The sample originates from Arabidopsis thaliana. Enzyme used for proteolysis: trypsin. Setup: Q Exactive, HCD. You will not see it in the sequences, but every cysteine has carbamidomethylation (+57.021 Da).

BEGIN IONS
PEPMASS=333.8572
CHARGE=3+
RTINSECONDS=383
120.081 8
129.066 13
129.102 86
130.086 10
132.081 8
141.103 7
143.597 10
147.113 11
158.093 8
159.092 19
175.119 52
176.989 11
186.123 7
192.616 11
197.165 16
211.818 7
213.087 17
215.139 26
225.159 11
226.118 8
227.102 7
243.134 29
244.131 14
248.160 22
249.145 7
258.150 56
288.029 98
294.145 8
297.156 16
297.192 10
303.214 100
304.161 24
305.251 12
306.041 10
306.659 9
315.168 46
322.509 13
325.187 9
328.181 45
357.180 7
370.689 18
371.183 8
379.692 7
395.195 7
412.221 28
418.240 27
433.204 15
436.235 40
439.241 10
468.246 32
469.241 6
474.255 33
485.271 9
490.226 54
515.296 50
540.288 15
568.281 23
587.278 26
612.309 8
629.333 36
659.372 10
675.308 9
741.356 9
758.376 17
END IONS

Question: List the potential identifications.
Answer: KLENPDKR
Certainty: 99%
Other candidates: none in contention

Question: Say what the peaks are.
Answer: 303.214 y2 | 258.150 y4(2+) | 175.119 y1 | 515.296 y4 | 315.168 y5(2+) | 328.181 prec-17(3+) | 436.235 y7(2+) | 629.333 y5 | 468.246 b4-17 | 243.134 int(LE) | 418.240 y3 | 215.139 int(LE-28) | 370.689 y6-18(2+) | 758.376 y6 | 213.087 int(PD) | 244.131 int(DK) | 225.159 b2-17 | 143.597 y2-17(2+) | 485.271 b4 | 306.659 y5-17(2+) | 741.356 y6-17 | 371.183 y6-17(2+) | 612.309 y5-17 | 158.093 y1-17 | 379.692 y6(2+) | 249.145 y4-18(2+)

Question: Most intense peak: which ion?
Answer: The signal at m/z 303.214 is annotated y2: the last 2 residues (KR), charge 1+.